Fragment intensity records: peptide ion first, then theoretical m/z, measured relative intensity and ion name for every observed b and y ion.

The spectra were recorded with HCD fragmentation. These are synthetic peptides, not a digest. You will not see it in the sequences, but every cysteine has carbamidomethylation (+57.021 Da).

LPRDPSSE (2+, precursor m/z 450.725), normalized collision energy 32
[148.0604, 73] "y1"
[211.1441, 2] "b2"
[235.0925, 60] "y2"
[241.6397, 11] "b4^2"
[290.1661, 3] "b5^2"
[322.1245, 2] "y3"
[333.6821, 3] "b6^2"
[367.2452, 6] "b3"
[394.1827, 16] "y7^2"
[419.1772, 5] "y4"
[482.2722, 38] "b4"
[534.2042, 2] "y5"
[579.3250, 9] "b5"
[666.3569, 41] "b6"
[690.3053, 18] "y6"
[753.3890, 22] "b7"
[787.3581, 100] "y7"

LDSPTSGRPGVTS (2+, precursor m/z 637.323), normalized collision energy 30
[106.0499, 2] "y1"
[207.0975, 20] "y2"
[229.1183, 43] "b2"
[316.1503, 18] "b3"
[413.2031, 2] "b4"
[431.2249, 4] "y9^2"
[460.2402, 16] "y5"
[479.7513, 100] "y10^2"
[523.2673, 40] "y11^2"
[534.2776, 2] "b11^2"
[584.8015, 3] "b12^2"
[601.2828, 1] "b6"
[616.3413, 3] "y6"
[673.3628, 24] "y7"
[760.3948, 36] "y8"
[814.4053, 8] "b8"
[861.4424, 34] "y9"
[958.4952, 41] "y10"
[1045.5272, 18] "y11"
[1067.5480, 6] "b11"
[1160.5542, 9] "y12"

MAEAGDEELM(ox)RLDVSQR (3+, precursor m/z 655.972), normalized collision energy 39
[175.1190, 69] "y1"
[203.0849, 71] "b2"
[303.1775, 9] "y2"
[332.1275, 31] "b3"
[390.2096, 15] "y3"
[437.2487, 7] "y7^2"
[489.2780, 100] "y4"
[567.3084, 6] "y9^2"
[604.3049, 25] "y5"
[631.8297, 5] "y10^2"
[696.3510, 8] "y11^2"
[717.3890, 20] "y6"
[753.8645, 4] "y12^2"
[782.3752, 9] "y13^2"
[817.8938, 14] "y14^2"
[882.4150, 7] "y15^2"

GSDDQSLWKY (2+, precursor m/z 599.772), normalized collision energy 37
[145.0608, 24] "b2"
[182.0812, 21] "y1"
[260.0877, 10] "b3"
[310.1761, 100] "y2"
[375.1147, 14] "b4"
[470.2322, 4] "y7^2"
[496.2554, 28] "y3"
[503.1732, 4] "b5"
[590.2053, 3] "b6"
[609.3395, 6] "y4"
[696.3715, 12] "y5"
[703.2893, 2] "b7"
[824.4301, 4] "y6"
[939.4570, 6] "y7"
[1054.4840, 5] "y8"

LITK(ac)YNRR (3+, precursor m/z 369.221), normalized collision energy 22
[227.1754, 3] "b2"
[389.7196, 2] "y5^2"
[440.2434, 100] "y6^2"
[496.7854, 36] "y7^2"